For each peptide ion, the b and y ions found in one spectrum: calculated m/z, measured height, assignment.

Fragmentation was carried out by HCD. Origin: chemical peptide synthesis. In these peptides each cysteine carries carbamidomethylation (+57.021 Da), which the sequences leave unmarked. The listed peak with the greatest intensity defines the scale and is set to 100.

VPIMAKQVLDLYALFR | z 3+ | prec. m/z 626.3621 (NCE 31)
175.119 16 y1
197.128 38 b2
310.213 10 b3
322.187 17 y2
335.190 9 y5++
384.725 13 b7++
391.732 5 y6++
434.260 6 b8++
435.271 33 y3
449.245 2 y7++
490.802 4 b9++
505.787 2 y8++
506.309 89 y4
512.290 7 b5
548.315 12 b10++
555.321 11 y9++
604.857 3 b11++
640.385 8 b6
669.372 100 y5
683.398 14 y11++
718.917 11 y12++
768.444 16 b7
782.456 41 y6
784.437 32 y13++
840.979 20 y14++
867.512 6 b8
889.505 13 y15++
897.483 68 y7
980.596 2 b9
1010.567 33 y8
1095.623 4 b10
1109.635 19 y9
1208.707 1 b11
1237.694 14 y10
1365.789 3 y11
1436.826 2 y12

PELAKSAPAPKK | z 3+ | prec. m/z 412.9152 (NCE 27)
147.113 29 y1
186.634 2 y3++
227.103 60 b2
270.163 4 b5++
270.679 100 y5++
275.208 6 y2
306.197 10 y6++
313.679 11 b6++
340.187 53 b3
349.198 54 b7++
372.261 80 y3
397.724 4 b8++
411.224 32 b4
413.761 13 y8++
433.243 6 b9++
443.298 23 y4
449.279 14 y9++
481.769 3 b10++
505.821 44 y10++
539.319 14 b5
540.350 97 y5
545.816 5 b11++
570.343 41 y11++
611.388 12 y6
626.351 5 b6
697.388 10 b7
698.420 23 y7
826.515 4 y8
865.478 9 b9
897.552 3 y9

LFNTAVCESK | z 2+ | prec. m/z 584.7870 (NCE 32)
147.113 5 y1
234.145 14 y2
261.160 35 b2
363.187 8 y3
375.203 7 b3
476.250 3 b4
523.218 46 y4
528.245 2 y9++
547.287 1 b5
622.286 41 y5
693.324 44 y6
794.371 40 y7
908.414 100 y8
1055.483 19 y9

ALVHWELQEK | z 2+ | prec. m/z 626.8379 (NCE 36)
147.113 38 y1
185.128 68 b2
276.155 30 y2
284.197 5 b3
404.214 13 y3
421.256 42 b4
485.243 100 y7++
517.298 42 y4
534.777 14 y8++
591.319 4 y9++
607.335 24 b5
646.341 42 y5
736.378 45 b6
832.420 98 y6
849.462 28 b7
969.479 49 y7
977.520 9 b8
1068.547 12 y8
1106.563 3 b9

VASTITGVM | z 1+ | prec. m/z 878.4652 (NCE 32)
150.058 12 y1
171.113 58 b2
249.127 21 y2
258.145 100 b3
359.193 46 b4
407.196 27 y4
472.277 38 b5
520.280 8 y5
573.324 19 b6
630.346 27 b7
729.414 12 b8

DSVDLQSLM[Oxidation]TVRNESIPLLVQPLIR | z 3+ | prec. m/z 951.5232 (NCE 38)
175.119 29 y1
203.066 22 b2
288.203 5 y2
302.135 13 b3
417.162 29 b4
498.340 32 y4
530.246 5 b5
626.398 19 y5
658.304 2 b6
725.467 32 y6
745.336 2 b7
824.499 4 y14++
838.551 34 y7
874.033 5 y15++
924.557 2 y16++
951.635 13 y8
1048.688 100 y9
1248.804 3 y11

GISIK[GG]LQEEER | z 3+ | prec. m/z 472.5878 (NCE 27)
171.113 35 b2
175.119 11 y1
258.145 9 b3
304.162 18 y2
345.656 2 y5++
371.229 2 b4
402.198 4 y6++
433.204 22 y3
523.267 100 y7++
562.247 52 y4
579.809 21 y8++
613.367 6 b5
623.325 56 y9++
690.305 44 y5
726.451 4 b6
803.389 53 y6
1045.527 22 y7